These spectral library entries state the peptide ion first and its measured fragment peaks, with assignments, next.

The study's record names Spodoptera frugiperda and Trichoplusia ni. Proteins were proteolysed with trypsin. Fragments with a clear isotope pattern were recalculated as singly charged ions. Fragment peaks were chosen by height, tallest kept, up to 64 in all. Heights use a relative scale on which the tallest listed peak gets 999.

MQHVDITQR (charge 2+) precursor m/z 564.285
<peaks>
122.561 ... 43;
129.102 ... 50;
129.154 ... 39;
136.075 ... 44;
147.394 ... 267;
147.418 ... 164;
149.074 ... 78;
175.119 ... 54 [y1];
175.974 ... 53;
178.233 ... 310;
209.138 ... 95 [HV-CO internal];
231.488 ... 51;
237.134 ... 76 [HV internal];
254.124 ... 66;
260.106 ... 71 [b2];
272.170 ... 69;
397.166 ... 130 [b3];
409.231 ... 120;
448.676 ... 60;
489.760 ... 61 [y8-H2O^2];
490.256 ... 89 [y8-NH3^2];
508.302 ... 61;
517.309 ... 126 [y4];
546.775 ... 79;
579.333 ... 190;
632.341 ... 484 [y5];
692.428 ... 102;
711.312 ... 65;
731.403 ... 613 [y6];
836.484 ... 83;
851.441 ... 73 [y7-NH3];
868.454 ... 534;
868.466 ... 999 [y7];
1127.565 ... 637 [prec]
</peaks>
Certainty: secure

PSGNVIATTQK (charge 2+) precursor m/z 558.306
<peaks>
129.102 ... 422 [y1-H2O];
144.253 ... 65;
147.112 ... 150 [y1];
147.390 ... 140;
147.397 ... 455;
157.097 ... 186 [a2];
178.572 ... 86;
185.092 ... 208 [b2];
187.144 ... 112;
258.143 ... 151 [y2-NH3];
276.414 ... 105;
356.157 ... 200 [b4];
455.221 ... 146 [b5];
462.683 ... 105;
548.306 ... 341 [y5];
591.262 ... 221;
648.284 ... 939;
661.392 ... 447 [y6];
719.324 ... 173;
901.434 ... 155;
931.518 ... 350 [y9];
932.534 ... 158;
957.445 ... 110;
1018.551 ... 810 [y10];
1116.595 ... 999
</peaks>
Certainty: secure

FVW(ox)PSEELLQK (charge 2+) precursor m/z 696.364
<peaks>
120.081 ... 156 [imm(F)];
129.103 ... 23 [y1-H2O];
130.086 ... 15 [y1-NH3];
147.113 ... 30 [y1];
157.076 ... 21;
175.087 ... 110;
185.071 ... 40;
219.150 ... 371 [a2];
240.134 ... 11;
242.151 ... 12 [LQ internal];
247.145 ... 111 [b2];
254.129 ... 26;
257.161 ... 30 [y2-H2O];
258.144 ... 40 [y2-NH3];
275.172 ... 36 [y2];
282.124 ... 38;
302.151 ... 31 [VW(ox) internal];
314.135 ... 13 [PSE internal];
388.256 ... 50 [y3];
431.208 ... 12 [b3-H2O];
443.177 ... 42 [PSEE internal];
449.218 ... 29 [b3];
459.209 ... 12 [SEEL internal];
468.256 ... 10;
498.202 ... 13;
501.340 ... 41 [y4];
528.267 ... 23 [b4-H2O];
538.252 ... 13;
555.288 ... 11;
555.780 ... 25;
556.264 ... 77 [PSEEL internal];
627.242 ... 59;
630.380 ... 25 [y5];
641.350 ... 16;
651.334 ... 12;
669.348 ... 57 [PSEELL internal];
686.376 ... 10;
712.333 ... 15;
740.325 ... 124;
759.433 ... 22 [y6];
797.406 ... 38;
825.413 ... 25;
846.458 ... 108 [y7];
853.410 ... 115;
870.435 ... 15;
925.495 ... 15 [y8-H2O];
926.486 ... 22 [y8-NH3];
943.511 ... 667 [y8];
981.468 ... 78;
999.481 ... 17;
1109.556 ... 16;
1127.574 ... 999 [y9-H2O];
1145.588 ... 60 [y9]
</peaks>
Certainty: probable

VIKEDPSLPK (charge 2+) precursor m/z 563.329
<peaks>
120.081 ... 23;
129.102 ... 264 [y1-H2O];
129.307 ... 13;
130.063 ... 12;
136.075 ... 14;
147.113 ... 33 [y1];
149.045 ... 16;
178.238 ... 36;
185.165 ... 291 [a2];
203.104 ... 18;
213.160 ... 33 [b2];
226.156 ... 35 [y2-H2O];
238.083 ... 17;
242.186 ... 20 [IK internal];
244.166 ... 372 [y2];
245.166 ... 16;
373.173 ... 62 [KED internal];
379.159 ... 17;
380.121 ... 19;
475.011 ... 36;
486.256 ... 20 [IKED internal];
513.798 ... 72 [y9^2];
541.335 ... 431 [y5];
541.422 ... 20;
585.325 ... 104 [b5];
656.361 ... 76 [y6];
670.341 ... 185;
733.181 ... 19;
785.404 ... 298 [y7];
882.499 ... 71 [b8];
883.529 ... 20;
896.474 ... 121 [y8-NH3];
913.500 ... 999 [y8];
1125.664 ... 273
</peaks>
Certainty: secure

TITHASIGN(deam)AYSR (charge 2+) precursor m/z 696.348
<peaks>
123.252 ... 42;
132.648 ... 52;
136.076 ... 43 [imm(Y)];
137.635 ... 39;
178.233 ... 297;
181.110 ... 80 [HA-CO internal];
187.144 ... 274 [a2];
209.104 ... 60 [HA internal];
215.138 ... 217 [b2];
233.165 ... 73;
239.114 ... 170 [TH internal];
335.471 ... 66;
373.678 ... 59;
496.252 ... 125 [y4];
668.299 ... 242 [y6];
699.350 ... 78;
763.351 ... 116;
868.413 ... 606 [y8];
931.423 ... 120;
939.455 ... 999 [y9];
1076.517 ... 650 [y10];
1078.489 ... 110;
1177.564 ... 512 [y11];
1391.707 ... 646
</peaks>
Certainty: secure